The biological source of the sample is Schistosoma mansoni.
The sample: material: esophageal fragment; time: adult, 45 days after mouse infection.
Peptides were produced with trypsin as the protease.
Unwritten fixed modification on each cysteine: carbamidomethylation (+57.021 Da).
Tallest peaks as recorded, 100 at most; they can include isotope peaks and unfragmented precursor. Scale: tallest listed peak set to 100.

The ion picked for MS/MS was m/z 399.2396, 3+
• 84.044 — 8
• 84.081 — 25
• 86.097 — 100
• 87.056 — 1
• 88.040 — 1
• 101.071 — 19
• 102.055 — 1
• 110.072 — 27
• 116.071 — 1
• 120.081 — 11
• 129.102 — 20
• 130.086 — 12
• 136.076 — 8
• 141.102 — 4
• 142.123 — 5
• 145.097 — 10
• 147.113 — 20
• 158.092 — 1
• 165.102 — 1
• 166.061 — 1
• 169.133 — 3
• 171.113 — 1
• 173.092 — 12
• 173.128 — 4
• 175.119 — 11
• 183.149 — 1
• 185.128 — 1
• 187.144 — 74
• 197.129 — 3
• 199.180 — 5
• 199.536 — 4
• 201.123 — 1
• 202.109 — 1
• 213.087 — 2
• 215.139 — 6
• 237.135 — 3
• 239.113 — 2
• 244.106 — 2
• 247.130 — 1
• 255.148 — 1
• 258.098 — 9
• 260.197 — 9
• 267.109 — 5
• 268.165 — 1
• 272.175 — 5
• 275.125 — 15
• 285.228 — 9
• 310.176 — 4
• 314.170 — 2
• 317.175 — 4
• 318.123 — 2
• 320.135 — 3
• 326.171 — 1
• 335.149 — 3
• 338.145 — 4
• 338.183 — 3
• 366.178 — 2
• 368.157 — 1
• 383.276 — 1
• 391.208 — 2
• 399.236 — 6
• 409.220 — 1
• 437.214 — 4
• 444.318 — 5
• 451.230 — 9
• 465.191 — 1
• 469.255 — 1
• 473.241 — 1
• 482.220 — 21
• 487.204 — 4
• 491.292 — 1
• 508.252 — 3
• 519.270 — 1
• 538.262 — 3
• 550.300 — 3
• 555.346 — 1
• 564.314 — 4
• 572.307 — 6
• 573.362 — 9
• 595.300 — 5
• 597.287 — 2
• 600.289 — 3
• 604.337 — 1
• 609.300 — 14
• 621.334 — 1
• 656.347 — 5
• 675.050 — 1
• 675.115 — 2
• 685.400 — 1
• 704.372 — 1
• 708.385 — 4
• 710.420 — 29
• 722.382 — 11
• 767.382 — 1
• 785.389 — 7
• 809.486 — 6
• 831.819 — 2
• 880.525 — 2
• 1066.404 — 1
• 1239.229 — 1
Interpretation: TLTAVHEAILK (0.99)
Share of listed intensity explained: 61%; Bonds covered: 9 of 10; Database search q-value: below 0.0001; Protein: 40S ribosomal protein S7 (G4VDK2); Location: 127-137
Fragment annotation: 147.113 = y1+ +K | 260.197 = y2+ +L | 187.144 = y3++ +I | 444.318 = y4+ +A | 573.362 = y5+ +E | 710.420 = y6+ +H | 809.486 = y7+ +V | 880.525 = y8+ +A | 491.292 = y9++ +T | 215.139 = b2+ +TL | 129.102 = y1-H2O+ | 130.086 = y1-NH3+ | 555.346 = y5-H2O+ | 197.129 = b2-H2O+ | 145.097 = internal-TA-CO | 171.113 = internal-AV | 173.092 = internal-TA | 185.128 = internal-AI | 237.135 = internal-VH | 239.113 = internal-HE-CO | 267.109 = internal-HE | 314.170 = internal-EAI | 320.135 = internal-HEA-H2O | 338.145 = internal-HEA | 366.178 = internal-VHE | 409.220 = internal-TAVH | 437.214 = internal-AVHE | 451.230 = internal-HEAI | 84.044 = immonium E-H2O | 84.081 = immonium K-NH3 | 86.097 = immonium L/I | 102.055 = immonium E | 110.072 = immonium H